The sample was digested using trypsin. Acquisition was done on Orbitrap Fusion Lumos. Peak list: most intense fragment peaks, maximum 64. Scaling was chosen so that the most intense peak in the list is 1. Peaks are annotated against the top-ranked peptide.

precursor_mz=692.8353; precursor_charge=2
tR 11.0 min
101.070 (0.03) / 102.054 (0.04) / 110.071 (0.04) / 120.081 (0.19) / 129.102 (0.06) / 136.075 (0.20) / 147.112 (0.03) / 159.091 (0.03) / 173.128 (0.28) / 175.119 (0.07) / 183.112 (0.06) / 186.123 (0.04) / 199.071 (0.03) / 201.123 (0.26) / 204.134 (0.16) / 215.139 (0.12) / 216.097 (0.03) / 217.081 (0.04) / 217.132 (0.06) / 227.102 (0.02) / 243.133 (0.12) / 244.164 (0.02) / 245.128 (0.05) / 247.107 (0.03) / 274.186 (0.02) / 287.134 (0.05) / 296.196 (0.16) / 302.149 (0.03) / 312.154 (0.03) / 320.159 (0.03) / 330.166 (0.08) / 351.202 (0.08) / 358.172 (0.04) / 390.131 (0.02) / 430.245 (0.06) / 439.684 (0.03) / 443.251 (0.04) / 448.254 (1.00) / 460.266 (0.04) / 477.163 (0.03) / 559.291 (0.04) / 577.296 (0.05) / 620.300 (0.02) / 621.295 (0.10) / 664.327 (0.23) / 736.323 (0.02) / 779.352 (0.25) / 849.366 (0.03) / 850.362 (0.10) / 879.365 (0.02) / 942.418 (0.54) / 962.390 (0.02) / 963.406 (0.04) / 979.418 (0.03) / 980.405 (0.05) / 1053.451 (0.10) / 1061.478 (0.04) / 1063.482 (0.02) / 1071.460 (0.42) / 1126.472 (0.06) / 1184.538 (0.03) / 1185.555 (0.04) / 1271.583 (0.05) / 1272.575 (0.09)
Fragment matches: 448.254 y4 | 942.418 y8 | 1071.460 y9 | 173.128 a2 | 201.123 b2 | 779.352 y7 | 664.327 y6 | 136.075 Y immonium | 120.081 F immonium | 296.196 b3-H2O | 204.134 y2 | 243.133 IE internal | 215.139 IE-CO internal | 1053.451 y9-H2O | 330.166 SIE internal | 351.202 y3 | 430.245 y4-H2O | 129.102 y1-H2O | 217.132 PF-CO internal | 183.112 b2-H2O | 245.128 PF internal | 1271.583 y11 | 577.296 y5 | 443.251 b4 | 559.291 y5-H2O | 102.054 E immonium | 186.123 y2-H2O | 217.081 SE internal | 147.112 y1 | 1184.538 y10 | 199.071 SE-H2O internal | 302.149 PFG internal | 312.154 SIE-H2O internal | 227.102 EP internal
Match: LSIEYDSEPFGK 0.99
Formula: C63H93N13O22
Monoisotopic mass: 1383.6558 Da
Intensity explained: 80%
Bonds covered: 11 of 11
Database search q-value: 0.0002
Observed mass: 1383.656 Da